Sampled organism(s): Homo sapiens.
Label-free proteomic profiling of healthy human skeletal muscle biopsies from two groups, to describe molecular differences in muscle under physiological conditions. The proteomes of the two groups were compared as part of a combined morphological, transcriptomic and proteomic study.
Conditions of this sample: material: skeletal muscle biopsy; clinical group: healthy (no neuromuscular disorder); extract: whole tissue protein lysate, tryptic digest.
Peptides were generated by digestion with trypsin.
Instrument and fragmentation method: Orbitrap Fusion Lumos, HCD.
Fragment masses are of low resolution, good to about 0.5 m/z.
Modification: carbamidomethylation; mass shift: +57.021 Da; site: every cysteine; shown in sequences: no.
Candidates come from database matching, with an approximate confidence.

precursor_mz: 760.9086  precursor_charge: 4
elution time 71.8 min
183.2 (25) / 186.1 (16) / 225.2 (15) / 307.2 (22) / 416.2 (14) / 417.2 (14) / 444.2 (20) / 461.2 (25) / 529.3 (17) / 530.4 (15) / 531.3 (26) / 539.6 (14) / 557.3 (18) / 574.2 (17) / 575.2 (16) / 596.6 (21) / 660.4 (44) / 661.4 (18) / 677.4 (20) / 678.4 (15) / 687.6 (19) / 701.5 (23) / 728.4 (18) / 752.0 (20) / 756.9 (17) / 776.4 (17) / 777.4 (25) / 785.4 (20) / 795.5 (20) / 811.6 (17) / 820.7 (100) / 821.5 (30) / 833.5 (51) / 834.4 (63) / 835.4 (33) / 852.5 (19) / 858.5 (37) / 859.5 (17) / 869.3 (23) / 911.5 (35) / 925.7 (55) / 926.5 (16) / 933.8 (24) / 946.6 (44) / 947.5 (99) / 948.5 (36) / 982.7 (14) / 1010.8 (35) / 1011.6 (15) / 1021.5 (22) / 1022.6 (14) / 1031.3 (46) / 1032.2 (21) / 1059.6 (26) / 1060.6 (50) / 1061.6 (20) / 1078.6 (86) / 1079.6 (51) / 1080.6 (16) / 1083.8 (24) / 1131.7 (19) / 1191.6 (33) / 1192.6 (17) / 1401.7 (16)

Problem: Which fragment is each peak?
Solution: b_2 (225.2); y_4 (531.3); y_10++ (596.6); y_5 (660.4); y_5 isotope (661.4); y_12++ (701.5); b_7-H2O (777.4); b_7 (795.5); b_16-H2O++ or y_22+++ (811.6); b_16++ (820.7); b_8-H2O (834.4); b_8-H2O isotope (835.4); b_8 (852.5); y_7 (858.5); y_7 isotope (859.5); b_17++ (869.3); b_18++ (925.7); y_18++ (982.7); b_20++ (1010.8); y_8 (1021.5); y_8 isotope (1022.6); y_19++ (1031.3); b_10-H2O (1059.6); y_9 (1078.6); y_9 isotope (1079.6); y_10 (1191.6); y_10 isotope (1192.6); y_12 (1401.7)

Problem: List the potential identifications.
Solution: HSITLGWGKPVYDGGAPIIGYVVEMRPK, probability 99%

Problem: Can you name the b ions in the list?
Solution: b2, b7, b8, b16, b17, b18 and b20.